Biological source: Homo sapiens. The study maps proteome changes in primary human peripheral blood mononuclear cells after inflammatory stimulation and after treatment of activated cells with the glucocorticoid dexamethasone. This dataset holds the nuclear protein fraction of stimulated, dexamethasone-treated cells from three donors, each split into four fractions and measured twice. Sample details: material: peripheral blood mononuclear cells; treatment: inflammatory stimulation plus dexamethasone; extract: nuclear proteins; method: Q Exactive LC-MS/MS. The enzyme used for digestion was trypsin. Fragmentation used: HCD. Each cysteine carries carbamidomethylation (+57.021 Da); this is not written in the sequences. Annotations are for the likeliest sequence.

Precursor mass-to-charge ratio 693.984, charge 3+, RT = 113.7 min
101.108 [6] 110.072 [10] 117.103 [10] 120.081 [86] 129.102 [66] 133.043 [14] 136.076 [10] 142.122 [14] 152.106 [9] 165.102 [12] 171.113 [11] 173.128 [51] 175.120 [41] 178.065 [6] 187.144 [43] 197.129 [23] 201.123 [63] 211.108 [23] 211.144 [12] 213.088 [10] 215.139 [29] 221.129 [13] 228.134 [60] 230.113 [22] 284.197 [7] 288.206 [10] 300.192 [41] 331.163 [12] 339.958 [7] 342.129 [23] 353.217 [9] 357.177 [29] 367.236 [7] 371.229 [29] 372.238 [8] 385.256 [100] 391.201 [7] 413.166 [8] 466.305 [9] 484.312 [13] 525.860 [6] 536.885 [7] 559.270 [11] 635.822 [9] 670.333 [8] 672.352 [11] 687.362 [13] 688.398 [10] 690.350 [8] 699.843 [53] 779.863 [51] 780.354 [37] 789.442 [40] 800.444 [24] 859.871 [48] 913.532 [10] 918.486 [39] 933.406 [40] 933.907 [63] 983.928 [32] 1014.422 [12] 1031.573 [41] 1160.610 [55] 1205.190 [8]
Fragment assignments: 175.120 (y1 +R); 288.206 (y2 +I); 385.256 (y3 +P); 699.843 (y11 2+); 779.863 (y12 2+ +C); 859.871 (y13 2+ +C); 933.406 (y14 2+ +F); 983.928 (y15 2+ +T); 215.139 (b2 +IT); 197.129 (b2-H2O); 187.144 (a2); 120.081 (F immonium); 133.043 (C(cam) immonium); 933.907 (y14 2+ iso1)
Suggested sequence: ITFCCPESWNERDPIR - 99%
PTMs: only the fixed ones
Formula: C89H134N26O28S2
Bond coverage: 8 of 15
Source protein: E3 ISG15--protein ligase HERC5 (HERC5, Q9UII4)
Location: 975-990
Neutral mass: 2078.930 Da